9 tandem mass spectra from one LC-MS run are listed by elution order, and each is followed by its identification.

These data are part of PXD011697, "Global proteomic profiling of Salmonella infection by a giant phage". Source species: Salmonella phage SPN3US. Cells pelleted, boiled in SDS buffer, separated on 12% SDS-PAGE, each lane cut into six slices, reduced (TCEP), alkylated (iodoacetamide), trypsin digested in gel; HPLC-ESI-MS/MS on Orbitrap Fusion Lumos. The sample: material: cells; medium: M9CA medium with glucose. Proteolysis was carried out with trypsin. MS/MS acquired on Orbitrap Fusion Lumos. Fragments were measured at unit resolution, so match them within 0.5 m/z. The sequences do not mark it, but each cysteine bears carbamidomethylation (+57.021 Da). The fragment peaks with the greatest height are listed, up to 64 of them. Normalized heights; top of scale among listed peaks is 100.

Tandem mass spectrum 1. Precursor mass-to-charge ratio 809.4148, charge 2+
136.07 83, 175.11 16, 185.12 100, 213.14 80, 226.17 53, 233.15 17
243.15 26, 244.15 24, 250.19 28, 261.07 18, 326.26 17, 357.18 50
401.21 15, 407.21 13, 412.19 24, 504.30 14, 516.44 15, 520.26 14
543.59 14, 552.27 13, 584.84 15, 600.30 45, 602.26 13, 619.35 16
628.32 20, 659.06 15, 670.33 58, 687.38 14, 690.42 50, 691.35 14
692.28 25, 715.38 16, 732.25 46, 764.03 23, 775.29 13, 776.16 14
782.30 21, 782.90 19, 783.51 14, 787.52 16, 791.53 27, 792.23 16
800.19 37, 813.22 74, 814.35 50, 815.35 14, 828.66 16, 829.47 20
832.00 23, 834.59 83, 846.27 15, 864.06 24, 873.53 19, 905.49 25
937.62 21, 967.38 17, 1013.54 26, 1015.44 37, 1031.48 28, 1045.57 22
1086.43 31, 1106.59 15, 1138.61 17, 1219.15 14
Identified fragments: y1+ +R 175.11; y5+ 600.30; y6+ +D 715.38; y7+ +N 829.47; y9+ +GE 1015.44; y10+ +A 1086.43; b2+ +FL 261.07; b2-H2O+ 243.15; b4-H2O+ 401.21; a2+ 233.15; a5+ 504.30; p-H2O++ 800.19
Match: FLSALAGENDPEAKR
ID confidence: 0.99
Modifications: none
Monoisotopic mass: 1616.8158 Da
Backbone bonds with an ion: 7 of 14
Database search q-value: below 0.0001
Measured neutral mass: 1616.815 Da

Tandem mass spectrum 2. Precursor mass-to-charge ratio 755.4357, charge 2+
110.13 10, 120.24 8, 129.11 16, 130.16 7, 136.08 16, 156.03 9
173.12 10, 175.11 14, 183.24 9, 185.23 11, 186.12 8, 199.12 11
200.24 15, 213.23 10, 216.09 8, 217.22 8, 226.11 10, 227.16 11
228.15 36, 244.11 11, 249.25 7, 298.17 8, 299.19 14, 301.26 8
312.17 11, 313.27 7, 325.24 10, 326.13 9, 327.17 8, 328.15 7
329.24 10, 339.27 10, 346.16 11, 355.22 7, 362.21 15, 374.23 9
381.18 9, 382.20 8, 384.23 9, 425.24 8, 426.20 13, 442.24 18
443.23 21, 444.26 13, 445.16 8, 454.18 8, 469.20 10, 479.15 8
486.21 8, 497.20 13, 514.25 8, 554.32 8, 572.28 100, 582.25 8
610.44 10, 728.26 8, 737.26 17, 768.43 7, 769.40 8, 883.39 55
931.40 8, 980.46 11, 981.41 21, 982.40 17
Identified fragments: y3+ +NTK 362.21; y5+ +PI 572.28; y8+ +PTI 883.39; y8++ 442.24; b2+ +IN 228.15; b3+ +A 299.19; b6+ +TGG 514.25; y1-H2O+ 129.11; y5-H2O+ 554.32; y7-H2O+ 768.43; b6-NH3+ 497.20; a2+ 200.24; a6+ 486.21
Match: INATGGLPTIPINTK
ID confidence: 0.90
Modifications: none
Monoisotopic mass: 1508.8562 Da
Backbone bonds with an ion: 6 of 14
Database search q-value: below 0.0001
Measured neutral mass: 1508.857 Da

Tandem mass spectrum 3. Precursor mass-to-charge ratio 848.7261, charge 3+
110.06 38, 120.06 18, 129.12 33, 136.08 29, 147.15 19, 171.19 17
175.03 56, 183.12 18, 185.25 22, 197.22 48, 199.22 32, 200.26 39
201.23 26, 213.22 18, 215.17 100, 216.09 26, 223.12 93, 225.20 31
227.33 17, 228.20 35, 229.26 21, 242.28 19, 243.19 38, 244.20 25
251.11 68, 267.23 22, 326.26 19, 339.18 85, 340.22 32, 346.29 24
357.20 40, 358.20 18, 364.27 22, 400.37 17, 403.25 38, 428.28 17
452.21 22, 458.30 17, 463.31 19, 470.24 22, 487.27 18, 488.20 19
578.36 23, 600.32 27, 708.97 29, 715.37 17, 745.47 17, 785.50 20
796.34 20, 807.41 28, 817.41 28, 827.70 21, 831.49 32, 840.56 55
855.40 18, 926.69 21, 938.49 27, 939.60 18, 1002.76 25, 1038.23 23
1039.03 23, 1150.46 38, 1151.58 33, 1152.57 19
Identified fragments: y1+ +R 175.03; y3+ +LD 403.25; y7+ 938.49; y9+ +PD 1150.46; y11++ +HE 708.97; y16++ 1002.76; y17++ +A 1038.23; b2+ +EI 243.19; b3+ +N 357.20; b4+ +L 470.24; b3-H2O+ 339.18; b4-H2O+ 452.21; a2+ 215.17; immonium H 110.06; immonium Y 136.08; y7+ isotope 939.60
Match: EINLAYNNPVHEPDYQEDLDR
ID confidence: 0.90
Modifications: none
Monoisotopic mass: 2543.1565 Da
Backbone bonds with an ion: 9 of 20
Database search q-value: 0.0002
Protein match: Putative virion structural protein 9 (SPN3US_0082, G5DEH5)
Measured neutral mass: 2543.156 Da

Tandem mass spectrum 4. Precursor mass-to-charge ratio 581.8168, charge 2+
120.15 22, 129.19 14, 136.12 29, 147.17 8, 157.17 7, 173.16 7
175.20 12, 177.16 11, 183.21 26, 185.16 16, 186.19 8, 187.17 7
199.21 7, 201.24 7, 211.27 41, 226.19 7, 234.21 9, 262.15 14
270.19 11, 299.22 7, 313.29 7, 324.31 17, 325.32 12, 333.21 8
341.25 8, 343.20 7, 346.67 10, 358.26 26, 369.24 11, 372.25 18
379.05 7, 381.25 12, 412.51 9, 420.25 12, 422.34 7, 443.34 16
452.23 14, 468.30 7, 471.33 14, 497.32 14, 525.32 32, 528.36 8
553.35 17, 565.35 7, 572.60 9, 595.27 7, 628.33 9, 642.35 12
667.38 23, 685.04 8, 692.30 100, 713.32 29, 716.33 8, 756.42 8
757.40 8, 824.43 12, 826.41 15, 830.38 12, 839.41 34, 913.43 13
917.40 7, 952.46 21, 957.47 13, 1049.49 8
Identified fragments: y1+ +R 175.20; y5+ 595.27; y6+ +P 692.30; y6++ 346.67; y7+ +F 839.41; y7++ 420.25; y8+ +L 952.46; y9+ +P 1049.49; y9++ 525.32; b2+ +LP 211.27; b3+ +L 324.31; b4+ +F 471.33; y1-H2O+ 157.17; a2+ 183.21; a4+ 443.34; immonium F 120.15
Match: LPLFPGFTDR
ID confidence: 0.99
Modifications: none
Monoisotopic mass: 1161.6182 Da
Backbone bonds with an ion: 6 of 9
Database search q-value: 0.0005
Measured neutral mass: 1161.619 Da

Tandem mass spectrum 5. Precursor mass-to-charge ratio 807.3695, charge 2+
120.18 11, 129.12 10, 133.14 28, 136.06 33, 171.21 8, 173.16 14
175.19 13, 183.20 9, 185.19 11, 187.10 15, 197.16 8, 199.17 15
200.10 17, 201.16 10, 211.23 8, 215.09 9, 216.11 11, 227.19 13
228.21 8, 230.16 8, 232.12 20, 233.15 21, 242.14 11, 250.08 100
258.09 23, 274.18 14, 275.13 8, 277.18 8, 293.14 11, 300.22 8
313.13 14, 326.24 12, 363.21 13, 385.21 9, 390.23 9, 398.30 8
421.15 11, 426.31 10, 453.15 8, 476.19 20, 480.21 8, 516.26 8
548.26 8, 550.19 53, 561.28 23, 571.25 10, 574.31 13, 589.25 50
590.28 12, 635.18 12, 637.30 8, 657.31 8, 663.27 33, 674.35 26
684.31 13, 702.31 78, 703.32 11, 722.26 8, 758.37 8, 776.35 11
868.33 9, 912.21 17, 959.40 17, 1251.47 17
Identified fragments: y2+ +CA 250.08; y3+ +I 363.21; y7+ 912.21; b2+ +LP 211.23; b5+ +GSA 426.31; b6+ +Y 589.25; b7+ +I 702.31; b9+ +PC 959.40; b11+ +YE 1251.47; y2-H2O+ 232.12; y5-H2O+ 637.30; b6-H2O+ 571.25; b7-H2O+ 684.31; a2+ 183.20; a5+ 398.30; a6+ 561.28; a7+ 674.35; immonium Y 136.06; b6+ isotope 590.28; b7+ isotope 703.32
Match: LPGSAYIPCYEICA
ID confidence: 0.99
Modifications: only the fixed ones
Monoisotopic mass: 1612.7266 Da
Backbone bonds with an ion: 7 of 13
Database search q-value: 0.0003
Measured neutral mass: 1612.724 Da

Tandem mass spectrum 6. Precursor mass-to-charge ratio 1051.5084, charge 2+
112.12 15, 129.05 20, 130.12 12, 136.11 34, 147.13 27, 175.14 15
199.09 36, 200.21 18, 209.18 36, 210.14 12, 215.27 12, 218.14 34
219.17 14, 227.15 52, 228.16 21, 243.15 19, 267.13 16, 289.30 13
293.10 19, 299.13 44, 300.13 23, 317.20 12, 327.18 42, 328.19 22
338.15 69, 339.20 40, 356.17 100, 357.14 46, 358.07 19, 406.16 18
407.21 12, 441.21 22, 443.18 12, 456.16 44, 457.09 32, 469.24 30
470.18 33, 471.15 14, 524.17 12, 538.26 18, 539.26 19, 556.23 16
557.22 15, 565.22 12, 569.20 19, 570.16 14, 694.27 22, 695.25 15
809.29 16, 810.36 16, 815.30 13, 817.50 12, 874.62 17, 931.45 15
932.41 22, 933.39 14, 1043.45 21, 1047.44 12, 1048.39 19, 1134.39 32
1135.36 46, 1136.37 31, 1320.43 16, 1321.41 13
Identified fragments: y1+ +R 175.14; y2+ +N 289.30; y4+ +YI 565.22; y5+ +E 694.27; y6+ +D 809.29; y9+ +PLD 1134.39; b2+ +YY 327.18; b3+ +E 456.16; b4+ +L 569.20; b9-H2O+ 1047.44; b9-NH3+ 1048.39; a2+ 299.13
Match: YYELLTGQPLDDEYINR
ID confidence: 0.99
Modifications: none
Monoisotopic mass: 2101.0004 Da
Backbone bonds with an ion: 9 of 16
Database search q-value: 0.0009
Protein match: Uncharacterized protein (SPN3US_0109, G5DEK2)
Measured neutral mass: 2101.002 Da

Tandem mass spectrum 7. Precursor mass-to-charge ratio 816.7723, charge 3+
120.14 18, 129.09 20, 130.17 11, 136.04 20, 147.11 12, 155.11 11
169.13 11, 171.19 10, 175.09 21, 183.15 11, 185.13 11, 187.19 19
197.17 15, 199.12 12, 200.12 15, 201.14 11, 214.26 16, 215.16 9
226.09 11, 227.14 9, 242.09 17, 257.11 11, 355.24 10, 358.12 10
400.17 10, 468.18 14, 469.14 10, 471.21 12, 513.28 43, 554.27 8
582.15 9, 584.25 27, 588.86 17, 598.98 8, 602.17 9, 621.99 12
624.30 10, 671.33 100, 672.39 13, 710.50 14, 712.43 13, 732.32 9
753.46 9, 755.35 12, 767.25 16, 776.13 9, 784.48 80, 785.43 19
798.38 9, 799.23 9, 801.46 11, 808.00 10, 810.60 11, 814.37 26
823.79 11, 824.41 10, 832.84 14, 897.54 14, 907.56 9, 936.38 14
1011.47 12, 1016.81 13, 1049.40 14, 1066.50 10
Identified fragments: y1+ +R 175.09; y5+ 513.28; y5++ 257.11; y6+ +A 584.25; y7+ +S 671.33; y8+ +L 784.48; y9+ +L 897.54; y10+ +N 1011.47; b2+ +QL 242.09; b3+ +I 355.24; b15++ 832.84; b6-NH3+ 732.32; b8-NH3+ 936.38; b13-H2O++ 710.50; b9+ or b20++ 1066.50; immonium F 120.14; y7+ isotope 672.39; y8+ isotope 785.43
Match: QLIEQHGFIQAGDNLLSAPVAAR
ID confidence: 0.99
Modifications: none
Monoisotopic mass: 2447.2921 Da
Backbone bonds with an ion: 9 of 22
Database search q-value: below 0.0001
Measured neutral mass: 2447.295 Da

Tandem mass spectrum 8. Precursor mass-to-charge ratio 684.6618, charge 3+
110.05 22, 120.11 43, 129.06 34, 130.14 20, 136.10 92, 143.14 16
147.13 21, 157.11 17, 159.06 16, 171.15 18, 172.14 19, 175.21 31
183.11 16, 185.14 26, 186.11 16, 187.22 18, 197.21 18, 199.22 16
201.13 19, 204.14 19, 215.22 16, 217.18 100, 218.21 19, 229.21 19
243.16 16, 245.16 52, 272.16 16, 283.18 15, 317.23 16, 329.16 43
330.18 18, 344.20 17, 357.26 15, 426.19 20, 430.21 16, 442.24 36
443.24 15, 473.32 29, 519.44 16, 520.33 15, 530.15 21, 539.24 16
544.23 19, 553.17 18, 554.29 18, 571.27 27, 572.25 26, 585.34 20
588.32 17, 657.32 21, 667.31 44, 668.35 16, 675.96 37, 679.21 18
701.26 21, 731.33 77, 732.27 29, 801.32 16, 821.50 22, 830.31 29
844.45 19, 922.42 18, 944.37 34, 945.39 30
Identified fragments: y1+ +R 175.21; y2+ +P 272.16; y3+ +G 329.16; y4+ +L 442.24; y5+ +E 571.27; y6+ +C 731.33; y7+ +V 830.31; y8+ +N 944.37; b2+ +MI 245.16; b5+ +PFV 588.32; y1-H2O+ 157.11; a2+ 217.18; y9++ or y5-NH3+ 554.29; immonium F 120.11; immonium Y 136.10; y6+ isotope 732.27
Match: MIPFVENNYNVCELGPR
ID confidence: 0.99
Modifications: only the fixed ones
Monoisotopic mass: 2050.9605 Da
Backbone bonds with an ion: 10 of 16
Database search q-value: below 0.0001
Measured neutral mass: 2050.964 Da

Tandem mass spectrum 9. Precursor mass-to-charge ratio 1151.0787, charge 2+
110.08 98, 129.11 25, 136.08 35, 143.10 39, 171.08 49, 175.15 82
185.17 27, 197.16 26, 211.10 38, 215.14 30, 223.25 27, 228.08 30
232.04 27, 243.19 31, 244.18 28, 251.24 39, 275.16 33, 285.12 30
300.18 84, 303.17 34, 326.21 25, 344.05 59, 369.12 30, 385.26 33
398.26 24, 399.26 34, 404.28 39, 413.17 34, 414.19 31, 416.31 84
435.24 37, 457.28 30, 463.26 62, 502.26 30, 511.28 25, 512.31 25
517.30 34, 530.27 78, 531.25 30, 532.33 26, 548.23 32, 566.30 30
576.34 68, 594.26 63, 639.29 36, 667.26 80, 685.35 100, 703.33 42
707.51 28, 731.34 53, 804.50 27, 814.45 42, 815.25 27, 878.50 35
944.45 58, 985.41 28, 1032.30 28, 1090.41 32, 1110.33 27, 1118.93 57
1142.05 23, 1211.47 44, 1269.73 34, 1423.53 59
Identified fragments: y1+ +R 175.15; y2+ +Q 303.17; y3+ +I 416.31; y8+ 985.41; y10+ +LL 1211.47; y12+ +PD 1423.53; b2+ +LG 171.08; b6+ 731.34; b7+ +F 878.50; b9+ +PD 1090.41; b14++ 804.50; y2-H2O+ 285.12; y3-H2O+ 398.26; b3-H2O+ 300.18; b4-H2O+ 413.17; a2+ 143.10; p-H2O++ 1142.05; immonium H 110.08; immonium Y 136.08
Match: LGM(+15.99)LHYFPDLLFSGYDIQR
ID confidence: 0.90
Modifications: oxidation on M3
Monoisotopic mass: 2300.1300 Da
Backbone bonds with an ion: 9 of 18
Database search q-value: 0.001
Measured neutral mass: 2300.143 Da